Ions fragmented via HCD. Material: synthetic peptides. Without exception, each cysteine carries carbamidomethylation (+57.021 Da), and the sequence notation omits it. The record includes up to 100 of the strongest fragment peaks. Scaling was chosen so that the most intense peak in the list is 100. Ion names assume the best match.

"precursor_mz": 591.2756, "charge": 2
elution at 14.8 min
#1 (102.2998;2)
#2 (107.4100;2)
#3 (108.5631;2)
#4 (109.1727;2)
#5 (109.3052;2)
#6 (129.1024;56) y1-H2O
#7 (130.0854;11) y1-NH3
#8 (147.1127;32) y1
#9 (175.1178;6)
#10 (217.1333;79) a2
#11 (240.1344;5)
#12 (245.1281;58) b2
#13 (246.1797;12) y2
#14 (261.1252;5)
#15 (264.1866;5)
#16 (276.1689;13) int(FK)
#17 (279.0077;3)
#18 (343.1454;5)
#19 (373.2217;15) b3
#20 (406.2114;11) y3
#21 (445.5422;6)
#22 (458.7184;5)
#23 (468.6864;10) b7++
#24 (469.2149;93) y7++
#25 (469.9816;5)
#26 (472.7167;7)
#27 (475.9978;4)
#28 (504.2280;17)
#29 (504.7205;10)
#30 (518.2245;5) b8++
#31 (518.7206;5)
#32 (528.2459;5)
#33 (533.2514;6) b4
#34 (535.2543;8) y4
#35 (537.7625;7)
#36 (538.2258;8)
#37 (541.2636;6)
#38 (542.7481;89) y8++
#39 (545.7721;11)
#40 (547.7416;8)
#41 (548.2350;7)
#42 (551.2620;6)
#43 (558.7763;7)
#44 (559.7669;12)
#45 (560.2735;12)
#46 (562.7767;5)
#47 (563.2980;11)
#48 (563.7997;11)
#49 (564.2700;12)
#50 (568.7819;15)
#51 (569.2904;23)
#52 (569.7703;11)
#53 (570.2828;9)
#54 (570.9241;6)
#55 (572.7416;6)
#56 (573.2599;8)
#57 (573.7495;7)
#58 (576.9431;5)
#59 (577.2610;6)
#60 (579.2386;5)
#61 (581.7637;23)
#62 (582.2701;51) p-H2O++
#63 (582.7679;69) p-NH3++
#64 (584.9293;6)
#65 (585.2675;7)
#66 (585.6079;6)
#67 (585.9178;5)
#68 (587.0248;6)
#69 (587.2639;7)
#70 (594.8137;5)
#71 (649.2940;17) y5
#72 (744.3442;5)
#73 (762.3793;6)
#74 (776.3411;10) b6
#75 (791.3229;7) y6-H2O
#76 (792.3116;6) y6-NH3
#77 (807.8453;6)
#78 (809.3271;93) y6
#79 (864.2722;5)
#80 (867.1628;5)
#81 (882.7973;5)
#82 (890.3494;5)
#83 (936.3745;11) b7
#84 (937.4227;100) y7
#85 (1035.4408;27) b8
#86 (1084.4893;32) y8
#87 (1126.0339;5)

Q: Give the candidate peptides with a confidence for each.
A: {"PFKCNECVK": 0.99}

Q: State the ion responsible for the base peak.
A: Peak m/z 937.4227 -> y7: the last 7 residues (KCNECVK), charge 1+.

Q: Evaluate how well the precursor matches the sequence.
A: Expected m/z 591.2757; deviation -0.2 ppm.

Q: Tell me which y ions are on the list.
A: y1, y2, y3, y4, y5, y6, y7 and y8.

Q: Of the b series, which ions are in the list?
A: b2, b3, b4, b6, b7 and b8.